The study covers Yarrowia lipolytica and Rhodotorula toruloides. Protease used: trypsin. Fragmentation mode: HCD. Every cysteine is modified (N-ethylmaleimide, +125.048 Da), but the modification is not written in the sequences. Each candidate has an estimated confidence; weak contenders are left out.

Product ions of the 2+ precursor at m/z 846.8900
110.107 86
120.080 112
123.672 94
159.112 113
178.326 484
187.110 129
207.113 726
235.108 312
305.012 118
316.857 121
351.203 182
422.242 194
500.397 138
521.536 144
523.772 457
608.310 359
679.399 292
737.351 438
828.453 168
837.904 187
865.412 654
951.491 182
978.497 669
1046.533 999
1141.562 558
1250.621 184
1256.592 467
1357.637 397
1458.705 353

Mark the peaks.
{"y3 +GFK": 351.203, "y4 +A": 422.242, "y6 +GE": 608.310, "y7 +E": 737.351, "y8 +Q": 865.412, "y9 +L": 978.497, "y10 +Y": 1141.562, "y11 +D": 1256.592, "y12 +T": 1357.637, "b2 +SF": 235.108, "a2": 207.113, "immonium F": 120.080}

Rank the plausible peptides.
SFTTDYLQEGEAGFK (confidence 0.99)

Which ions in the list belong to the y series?
y3, y4, y6, y7, y8, y9, y10, y11 and y12.

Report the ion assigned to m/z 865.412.
Peak m/z 865.412 -> y8: the last 8 residues (QEGEAGFK), charge 1+.